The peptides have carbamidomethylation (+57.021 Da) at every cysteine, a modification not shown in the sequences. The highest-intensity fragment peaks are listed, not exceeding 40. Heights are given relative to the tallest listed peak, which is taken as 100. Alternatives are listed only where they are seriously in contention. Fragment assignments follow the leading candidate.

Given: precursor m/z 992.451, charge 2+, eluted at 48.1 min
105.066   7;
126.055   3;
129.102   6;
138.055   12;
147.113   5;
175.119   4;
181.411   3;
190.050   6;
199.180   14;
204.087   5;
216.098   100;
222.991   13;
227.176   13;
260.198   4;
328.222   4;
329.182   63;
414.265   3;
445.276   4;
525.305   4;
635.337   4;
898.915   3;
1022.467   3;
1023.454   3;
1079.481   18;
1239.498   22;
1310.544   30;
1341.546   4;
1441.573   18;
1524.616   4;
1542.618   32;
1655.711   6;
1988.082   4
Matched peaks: 216.10 b2+; 329.18 b3+; 1542.62 y14+; 1310.54 y12+; 1239.50 y11+; 1441.57 y13+; 1079.48 y10+; 199.18 internal-LI-CO; 227.18 internal-LI; 129.10 y1-H2O+; 1655.71 y15+; 147.11 y1+; 328.22 internal-LIT; 445.28 y4+; 260.20 y2+; 1524.62 y14-H2O+; 525.31 b5-H2O+; 1022.47 y9+
Top candidate: SQLITMACGSCSNENALK - 0.99
Molecular formula: C78H134N24O30S3; Calculated mass: 1982.8860 Da; Intensity explained: 82%; Backbone bonds with an ion: 11 of 17; Organism: Homo sapiens; Observed mass: 1982.887 Da

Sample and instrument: The material is from Homo sapiens. Recorded for this sample: material: liver tissue; method: LC-MS/MS, Q Exactive HF. The data were collected using HCD fragmentation.